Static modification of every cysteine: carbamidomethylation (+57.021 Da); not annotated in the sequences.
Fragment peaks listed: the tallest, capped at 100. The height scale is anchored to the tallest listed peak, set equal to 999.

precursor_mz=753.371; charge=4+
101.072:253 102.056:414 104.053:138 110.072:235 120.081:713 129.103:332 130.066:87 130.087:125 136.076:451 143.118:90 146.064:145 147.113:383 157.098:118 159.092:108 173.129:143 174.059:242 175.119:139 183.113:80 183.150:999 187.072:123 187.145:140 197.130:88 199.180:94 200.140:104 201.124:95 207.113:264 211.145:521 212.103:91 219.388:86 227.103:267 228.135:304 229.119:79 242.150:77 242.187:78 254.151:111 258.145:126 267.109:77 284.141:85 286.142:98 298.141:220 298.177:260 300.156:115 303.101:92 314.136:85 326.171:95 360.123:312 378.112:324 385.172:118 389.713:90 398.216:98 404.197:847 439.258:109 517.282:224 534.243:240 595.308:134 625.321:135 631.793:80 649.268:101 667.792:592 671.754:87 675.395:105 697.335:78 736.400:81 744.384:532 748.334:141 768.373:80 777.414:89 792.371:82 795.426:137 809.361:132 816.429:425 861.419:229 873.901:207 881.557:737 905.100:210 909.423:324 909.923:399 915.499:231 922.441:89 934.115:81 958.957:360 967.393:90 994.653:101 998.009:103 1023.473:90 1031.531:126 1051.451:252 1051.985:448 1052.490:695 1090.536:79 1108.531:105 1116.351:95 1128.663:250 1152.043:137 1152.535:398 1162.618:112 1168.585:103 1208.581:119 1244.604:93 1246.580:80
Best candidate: PISPEALSLGEVAYHDYHGILVDEEEK (99%)
Calculated mass: 3009.4607 Da
Backbone bonds with an ion: 18 of 26
Protein's organism: Homo sapiens
Order not shown by the fragments: P1-I2, P4-A6, H15-Y17, G19-I20
Fragment annotation: 183.150 a2; 1052.490 y18(2+) iso1; 211.145 b2; 136.076 imm. Y; 1051.985 y18(2+); 102.056 imm. E; 909.923 y15(2+) iso1; 147.113 y1; 958.957 y16(2+); 129.103 y1-H2O; 909.423 y15(2+); 298.177 b3; 534.243 y4; 110.072 imm. H; 861.419 y7; 298.141 internal-PEA; 905.100 y24(3+); 873.901 y14(2+); 748.334 y6; 1152.043 y20(2+); 795.426 b8; 595.308 b6; 1031.531 y9; 258.145 y2-H2O; 130.087 y1-NH3; 1208.581 y21(2+); 385.172 internal-SPEA; 300.156 internal-LGE; 1108.531 y19(2+); 1168.585 y10; 649.268 y5; 286.142 internal-GEV; 1023.473 y17(2+); 777.414 b8-H2O; 130.066 y2-NH3(2+); 314.136 internal-SPE; 792.371 y13(2+); 934.115 y25(3+); 768.373 y20(3+)

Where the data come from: The biological source of the sample is Homo sapiens. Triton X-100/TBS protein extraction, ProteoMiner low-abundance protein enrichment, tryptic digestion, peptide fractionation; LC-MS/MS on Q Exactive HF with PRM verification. Experimental condition: material: kidney tissue; method: LC-MS/MS, Q Exactive HF. Fragmentation was done with HCD.